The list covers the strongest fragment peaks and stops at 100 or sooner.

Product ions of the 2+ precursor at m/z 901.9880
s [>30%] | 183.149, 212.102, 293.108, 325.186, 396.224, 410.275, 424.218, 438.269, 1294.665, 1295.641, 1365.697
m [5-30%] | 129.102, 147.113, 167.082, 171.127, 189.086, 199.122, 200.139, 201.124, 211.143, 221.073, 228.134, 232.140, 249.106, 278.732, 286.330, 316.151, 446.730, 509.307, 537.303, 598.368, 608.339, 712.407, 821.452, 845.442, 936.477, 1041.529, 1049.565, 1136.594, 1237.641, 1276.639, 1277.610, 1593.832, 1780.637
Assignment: LPNLAGTSIDNVALGGYK
Conf.: high, 99%
Other possibilities: n/a
Precursor error: +2.2 ppm | From protein: transketolase (LOC112282252, A0A2K1KHY8) | Position in protein: 609-626 | Protein's organism: Physcomitrium patens | Stretches of unproven order: N11-V12, G15-Y17
Matched peaks:
  147.11 y1
  424.22 y4
  537.30 y5
  608.34 y6
  821.45 y8
  936.48 y9
  1049.57 y10
  1136.59 y11
  1237.64 y12
  1294.67 y13
  1365.70 y14
  845.44 y17 2+
  211.14 b2
  325.19 b3
  438.27 b4
  509.31 b5
  129.10 y1-H2O
  1276.64 y13-H2O
  183.15 a2
  410.28 a4
  189.09 internal TS
  200.14 internal NL-CO
  201.12 internal SI
  212.10 internal PN
  228.13 internal NL
  316.15 internal SID
  396.22 internal PNLA

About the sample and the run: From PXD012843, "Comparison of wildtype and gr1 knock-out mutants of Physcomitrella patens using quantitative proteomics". Origin (species): Physcomitrium patens. The sample was digested using trypsin. These are HCD spectra acquired on Q Exactive.